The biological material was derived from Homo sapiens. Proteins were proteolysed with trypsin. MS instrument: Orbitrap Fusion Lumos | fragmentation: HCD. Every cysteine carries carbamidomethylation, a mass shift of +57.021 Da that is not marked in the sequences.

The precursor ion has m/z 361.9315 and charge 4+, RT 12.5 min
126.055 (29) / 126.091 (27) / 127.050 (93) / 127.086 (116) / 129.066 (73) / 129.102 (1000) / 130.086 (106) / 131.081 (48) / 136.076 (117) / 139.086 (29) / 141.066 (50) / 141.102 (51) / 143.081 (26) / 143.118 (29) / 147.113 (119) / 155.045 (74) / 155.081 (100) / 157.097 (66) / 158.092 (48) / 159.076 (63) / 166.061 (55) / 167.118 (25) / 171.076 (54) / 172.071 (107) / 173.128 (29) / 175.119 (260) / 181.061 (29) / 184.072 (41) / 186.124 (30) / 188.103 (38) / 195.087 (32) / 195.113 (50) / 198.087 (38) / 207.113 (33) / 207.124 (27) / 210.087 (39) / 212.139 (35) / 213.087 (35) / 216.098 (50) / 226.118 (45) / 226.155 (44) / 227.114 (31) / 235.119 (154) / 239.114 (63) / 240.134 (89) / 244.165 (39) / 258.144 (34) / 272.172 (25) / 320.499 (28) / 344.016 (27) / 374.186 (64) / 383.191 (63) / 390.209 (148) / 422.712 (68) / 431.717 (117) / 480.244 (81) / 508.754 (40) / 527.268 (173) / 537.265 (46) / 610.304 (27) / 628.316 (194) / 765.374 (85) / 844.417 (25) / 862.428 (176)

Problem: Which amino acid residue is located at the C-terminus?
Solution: R, arginine.

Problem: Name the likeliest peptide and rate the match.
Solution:
- VGNTGGPPHTHGASR (secure)

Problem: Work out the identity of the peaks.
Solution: 127.086 is internal-GP-CO; 129.066 is internal-GA; 129.102 is a2; 131.081 is internal-TG-CO; 139.086 is b2-H2O; 141.066 is internal-TG-H2O; 155.081 is internal-GP; 157.097 is b2; 158.092 is y1-NH3; 159.076 is internal-TG; 167.118 is internal-PP-CO; 172.071 is internal-GN; 175.119 is y1; 188.103 is internal-NT-CO; 195.087 is internal-HG; 195.113 is internal-PP; 198.087 is internal-NT-H2O; 207.124 is internal-PH-CO; 216.098 is internal-NT; 235.119 is internal-PH; 239.114 is internal-HT; 320.499 is y9+++; 374.186 is y7-H2O++; 383.191 is y7++; 390.209 is y4; 422.712 is y8-H2O++; 431.717 is y8++; 480.244 is y9++; 508.754 is y10++; 527.268 is y5; 537.265 is y11++; 610.304 is y6-H2O; 628.316 is y6; 765.374 is y7; 844.417 is y8-H2O; 862.428 is y8

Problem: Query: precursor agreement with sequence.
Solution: theoretical_mz=361.9315; error=+0.1 ppm.

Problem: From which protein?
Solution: Chromobox protein homolog 2 (CBX2, Q14781), residues 321 to 335.